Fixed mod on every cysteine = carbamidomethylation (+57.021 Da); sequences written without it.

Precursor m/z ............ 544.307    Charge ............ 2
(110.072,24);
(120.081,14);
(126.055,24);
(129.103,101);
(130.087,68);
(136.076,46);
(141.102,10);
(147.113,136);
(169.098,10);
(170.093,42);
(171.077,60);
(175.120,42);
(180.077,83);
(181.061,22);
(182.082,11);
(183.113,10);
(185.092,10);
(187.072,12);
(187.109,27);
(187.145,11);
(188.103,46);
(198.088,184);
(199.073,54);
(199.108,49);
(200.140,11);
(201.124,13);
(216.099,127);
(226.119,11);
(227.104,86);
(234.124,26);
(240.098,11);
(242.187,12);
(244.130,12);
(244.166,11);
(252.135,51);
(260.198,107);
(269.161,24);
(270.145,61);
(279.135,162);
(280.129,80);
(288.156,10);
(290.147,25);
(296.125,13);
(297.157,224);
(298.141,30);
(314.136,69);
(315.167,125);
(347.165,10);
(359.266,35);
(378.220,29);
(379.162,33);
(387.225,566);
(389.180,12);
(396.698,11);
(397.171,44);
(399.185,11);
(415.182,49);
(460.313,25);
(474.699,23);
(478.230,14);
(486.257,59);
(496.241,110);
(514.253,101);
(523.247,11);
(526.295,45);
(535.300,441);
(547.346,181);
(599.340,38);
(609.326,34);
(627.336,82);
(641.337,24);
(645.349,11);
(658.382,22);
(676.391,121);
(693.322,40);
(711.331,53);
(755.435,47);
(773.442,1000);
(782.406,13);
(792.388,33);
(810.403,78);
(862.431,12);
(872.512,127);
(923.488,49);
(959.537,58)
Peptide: QSVPESTVLK
Certainty: almost certain, 99%
PTMs: none | Matched intensity: 76% | Cleavages seen: 9 of 9 | Precursor neutral mass: 1086.599 Da
What each peak is:
ion	m/z
y7+	773.44
y7++	387.23
prec-H2O++	535.30
b3-H2O+	297.16
b2-H2O+	198.09
y5+	547.35
y1+	147.11
y8+	872.51
b2+	216.10
b3+	315.17
y6+	676.39
y2+	260.20
int. PESTV	514.25
y1-H2O+	129.10
int. PE	227.10
int. PESTVL	627.34
b8-H2O+	810.40
int. PES	314.14
y1-NH3+	130.09
int. STV-H2O	270.15
y9+	959.54
b2-NH3+	199.07
b7-H2O+	711.33
int. PE-CO	199.11
b9-H2O+	923.49
int. PEST	415.18
y7-H2O+	755.44
a2+	188.10
y3+	359.27
b3-NH3+	298.14
y7-H2O++	378.22
int. SV	187.11
y4+	460.31
y6-H2O+	658.38
int. PES-H2O	296.13
int. TV	201.12
y2-H2O+	242.19
int. TV-H2O	183.11
int. SV-H2O	169.10
int. STV	288.16

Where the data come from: The sample analysed here came from Homo sapiens. Fragment ions were generated by HCD.